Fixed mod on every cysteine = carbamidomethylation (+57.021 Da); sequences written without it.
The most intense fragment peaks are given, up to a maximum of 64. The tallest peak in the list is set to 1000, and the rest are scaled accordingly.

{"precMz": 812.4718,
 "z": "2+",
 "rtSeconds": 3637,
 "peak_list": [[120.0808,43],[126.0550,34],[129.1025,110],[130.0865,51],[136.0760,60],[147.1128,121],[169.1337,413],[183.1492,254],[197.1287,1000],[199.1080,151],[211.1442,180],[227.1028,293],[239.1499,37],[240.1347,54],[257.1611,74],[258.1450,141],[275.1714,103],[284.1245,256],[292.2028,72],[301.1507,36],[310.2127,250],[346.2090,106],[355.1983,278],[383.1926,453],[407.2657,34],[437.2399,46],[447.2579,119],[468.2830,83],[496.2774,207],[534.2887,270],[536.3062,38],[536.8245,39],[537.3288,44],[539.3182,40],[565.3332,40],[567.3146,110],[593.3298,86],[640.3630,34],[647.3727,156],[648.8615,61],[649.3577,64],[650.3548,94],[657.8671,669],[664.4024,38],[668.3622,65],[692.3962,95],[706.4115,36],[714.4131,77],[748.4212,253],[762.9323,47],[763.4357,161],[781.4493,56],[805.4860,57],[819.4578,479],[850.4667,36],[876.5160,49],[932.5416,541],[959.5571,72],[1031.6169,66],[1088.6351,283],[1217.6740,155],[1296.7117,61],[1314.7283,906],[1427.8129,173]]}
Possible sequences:
  VPLPEGVIATISTAQK | 99%
Mods: none; Formula: C73H126N18O23; Precursor error: +2.9 ppm; Intensity explained: 89%; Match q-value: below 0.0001; Residues the ladder does not order: none
Peak annotations:
197.13 b2
1314.73 y13
657.87 y13^2
932.54 y9
819.46 y8
383.19 int. PEGV
169.13 a2
227.10 int. PE
1088.64 y11
534.29 y5
284.12 int. PEG
183.15 int. PL-CO
748.42 y7
310.21 b3
496.28 int. PEGVI
211.14 int. PL
1427.81 y14
647.37 y6
1217.67 y12
199.11 int. PE-CO
258.15 y2-NH3
147.11 y1
447.26 y4
567.31 int. PEGVIA
129.10 y1-H2O
346.21 y3
275.17 y2
692.40 b7
593.33 b6
714.41 y14^2
257.16 y2-H2O
959.56 b10-H2O
292.20 b3-H2O
1031.62 y10
649.36 y13-NH3^2
648.86 y13-H2O^2
1296.71 y13-H2O
805.49 b8
130.09 y1-NH3
876.52 b9
762.93 y15^2
437.24 int. PLPE
565.33 a6
536.31 b5
664.40 a7
301.15 int. TAQ
407.27 b4

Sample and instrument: Proteins were proteolysed with trypsin. Peptide fragmentation: HCD.